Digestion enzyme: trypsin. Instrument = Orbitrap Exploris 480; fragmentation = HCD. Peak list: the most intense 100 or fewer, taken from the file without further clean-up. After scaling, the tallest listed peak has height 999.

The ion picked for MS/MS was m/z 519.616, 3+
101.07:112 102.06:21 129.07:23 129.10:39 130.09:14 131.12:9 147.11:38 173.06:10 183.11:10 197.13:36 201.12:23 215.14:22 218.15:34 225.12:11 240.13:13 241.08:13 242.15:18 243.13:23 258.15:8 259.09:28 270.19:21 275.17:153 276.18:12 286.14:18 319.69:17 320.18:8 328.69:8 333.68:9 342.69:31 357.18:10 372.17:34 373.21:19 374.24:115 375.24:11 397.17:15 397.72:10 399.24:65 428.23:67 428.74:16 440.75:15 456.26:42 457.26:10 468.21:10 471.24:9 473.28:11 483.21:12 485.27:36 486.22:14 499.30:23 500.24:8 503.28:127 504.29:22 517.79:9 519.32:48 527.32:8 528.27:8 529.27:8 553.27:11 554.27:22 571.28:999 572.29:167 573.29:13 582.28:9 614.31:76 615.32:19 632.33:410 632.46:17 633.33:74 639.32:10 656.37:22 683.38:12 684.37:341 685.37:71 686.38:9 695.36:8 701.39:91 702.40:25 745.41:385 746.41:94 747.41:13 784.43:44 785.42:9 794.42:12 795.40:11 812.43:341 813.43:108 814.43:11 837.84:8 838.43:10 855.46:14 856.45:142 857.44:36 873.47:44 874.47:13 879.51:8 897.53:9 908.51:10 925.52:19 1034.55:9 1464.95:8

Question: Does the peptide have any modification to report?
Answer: The answer is no.

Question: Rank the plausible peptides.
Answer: RLEGDLQIEEVGAK
Estimated probability: 0.99

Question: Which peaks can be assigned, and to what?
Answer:
571.28: b(5)
632.33: y(6)
745.41: y(7)
684.37: b(6)
812.43: b(7)
572.29: b(5)+i
275.17: y(3)
856.45: y(8)-NH3
503.28: y(5)
374.24: y(4)
101.07: imm(Q)
813.43: b(7)+i
746.41: y(7)+i
614.31: y(6)-H2O
633.33: y(6)+i
685.37: b(6)+i
428.23: y(8)-H2O(2+)
399.24: b(3)
873.47: y(8)
784.43: a(7)
456.26: b(4)
129.10: y(1)-H2O
147.11: y(1)
485.27: y(5)-H2O
372.17: int. IEE
218.15: y(2)
342.69: b(6)(2+)
259.09: int. EE
243.13: int. LE
201.12: y(2)-NH3
129.07: int. GA
504.29: y(5)+i
656.37: a(6)
215.14: int. LE-CO
270.19: b(2)
102.06: imm(E)
373.21: y(7)(2+)
615.32: y(6)-H2O+i
925.52: b(8)
286.14: b(5)(2+)
242.15: int. LQ
428.74: y(8)-H2O(2+)+i
855.46: y(8)-H2O
130.09: y(1)-NH3
874.47: y(8)+i
747.41: y(7)+2i
573.29: b(5)+2i
241.08: int. EE-H2O
794.42: b(7)-H2O
276.18: y(3)+i
375.24: y(4)+i
814.43: b(7)+2i
225.12: int. LE-H2O
553.27: b(5)-H2O
795.40: b(7)-NH3
357.18: int. DLQ
173.06: int. GD
457.26: b(4)+i
397.72: b(7)-H2O(2+)
333.68: b(6)-H2O(2+)
471.24: int. IEEV
500.24: int. QIEE
258.15: y(3)-NH3

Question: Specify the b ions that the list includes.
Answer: b2, b3, b4, b5, b6, b7 and b8.